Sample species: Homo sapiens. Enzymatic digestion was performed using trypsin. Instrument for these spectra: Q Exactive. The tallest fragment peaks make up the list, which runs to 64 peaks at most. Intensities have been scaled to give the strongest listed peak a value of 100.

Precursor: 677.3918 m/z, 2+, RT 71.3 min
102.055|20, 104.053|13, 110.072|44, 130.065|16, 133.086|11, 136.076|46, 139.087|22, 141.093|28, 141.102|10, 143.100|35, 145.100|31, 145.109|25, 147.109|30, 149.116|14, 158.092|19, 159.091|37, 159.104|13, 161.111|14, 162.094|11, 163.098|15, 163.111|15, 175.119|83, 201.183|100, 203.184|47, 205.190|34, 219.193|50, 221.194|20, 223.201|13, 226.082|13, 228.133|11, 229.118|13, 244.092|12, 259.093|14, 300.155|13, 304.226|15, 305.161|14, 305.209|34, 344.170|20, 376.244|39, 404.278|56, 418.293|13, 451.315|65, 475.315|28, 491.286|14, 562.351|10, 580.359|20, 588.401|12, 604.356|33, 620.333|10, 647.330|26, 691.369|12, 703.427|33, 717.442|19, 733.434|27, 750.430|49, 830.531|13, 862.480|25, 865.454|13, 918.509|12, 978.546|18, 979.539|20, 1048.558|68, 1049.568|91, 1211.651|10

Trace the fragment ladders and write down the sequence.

Neutral mass 1352.769 Da (precursor m/z 677.3918, 2+).

y ladder, read from the C-terminal end, beginning with water plus a proton (19.018):
y1 175.119: +156.101 = R
y 750.430: +575.311 = an unresolved gap
y 865.454: +115.024 = D
y 978.546: +113.092 = L/I
Subtracting the last y ion from MH+: 375.23 = A with the terminal +304.21

For the b series, read from the N-terminus and start from a proton (1.007):
b1 376.244: +375.237 = A with the terminal +304.21
b3 604.356: +228.112 = a gap consistent with D + L/I, or E + V, or M + P
b4 717.442: +113.086 = L/I
b5 830.531: +113.089 = L/I
Mass difference, last b ion to MH+ minus H2O: 505.23 = an unresolved gap

Joining the ladders at b 830.531 and y 175.119: 349.13 = a gap consistent with W + Y

From these steps alone: [iTRAQ8plex]-ALDLL<gap 349.13>R. Mass does not tell L from I, so L stands for either.

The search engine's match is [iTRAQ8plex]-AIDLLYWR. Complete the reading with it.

Gap 349.13 -> YW (349.143)
The whole peptide comes to 1352.776 Da, against 1352.769 measured.

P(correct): 0.99
Annotated peaks: {"136.076": "imm Y", "158.092": "y1-NH3", "159.091": "imm W", "175.119": "y1", "344.170": "y2-NH3", "376.244": "b1", "604.356": "b3", "717.442": "b4", "750.430": "y5", "830.531": "b5", "865.454": "y6", "978.546": "y7"}